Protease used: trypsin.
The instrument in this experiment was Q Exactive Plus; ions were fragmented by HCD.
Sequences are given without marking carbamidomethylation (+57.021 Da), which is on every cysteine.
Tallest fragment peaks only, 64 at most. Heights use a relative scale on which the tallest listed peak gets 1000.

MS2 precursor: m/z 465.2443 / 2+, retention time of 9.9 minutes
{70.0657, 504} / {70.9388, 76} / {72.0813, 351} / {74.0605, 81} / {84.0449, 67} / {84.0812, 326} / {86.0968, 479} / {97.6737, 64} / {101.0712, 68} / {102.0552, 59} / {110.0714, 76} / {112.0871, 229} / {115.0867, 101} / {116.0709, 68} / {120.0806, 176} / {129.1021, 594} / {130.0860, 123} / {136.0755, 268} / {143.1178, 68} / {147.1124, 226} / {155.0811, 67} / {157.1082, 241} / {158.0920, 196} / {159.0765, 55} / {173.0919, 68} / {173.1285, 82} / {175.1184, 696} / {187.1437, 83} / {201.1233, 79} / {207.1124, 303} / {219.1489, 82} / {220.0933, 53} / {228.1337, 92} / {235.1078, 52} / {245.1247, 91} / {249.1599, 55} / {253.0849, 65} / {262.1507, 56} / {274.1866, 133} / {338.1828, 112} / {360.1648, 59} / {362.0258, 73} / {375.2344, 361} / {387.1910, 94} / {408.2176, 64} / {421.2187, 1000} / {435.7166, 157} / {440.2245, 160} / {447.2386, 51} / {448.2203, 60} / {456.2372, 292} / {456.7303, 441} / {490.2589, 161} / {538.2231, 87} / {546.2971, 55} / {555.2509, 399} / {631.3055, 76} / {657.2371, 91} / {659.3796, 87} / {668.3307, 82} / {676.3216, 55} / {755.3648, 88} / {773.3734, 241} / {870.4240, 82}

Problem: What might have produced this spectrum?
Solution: RPAN[Deamidated]DLSR - 0.98

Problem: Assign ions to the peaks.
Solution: 70.07 is immonium P, 86.10 is immonium L/I, 112.09 is immonium R-NH3, 157.11 is y1-H2O, 158.09 is y1-NH3, 173.13 is internal LS-CO, 175.12 is y1, 201.12 is internal LS, 245.12 is y2-NH3, 262.15 is y2, 375.23 is y3, 387.19 is y7++, 440.22 is b4, 456.24 is parent-H2O++, 456.73 is parent-NH3++, 490.26 is y4, 538.22 is b5-NH3, 555.25 is b5, 668.33 is b6, 676.32 is y6, 755.36 is b7, 773.37 is y7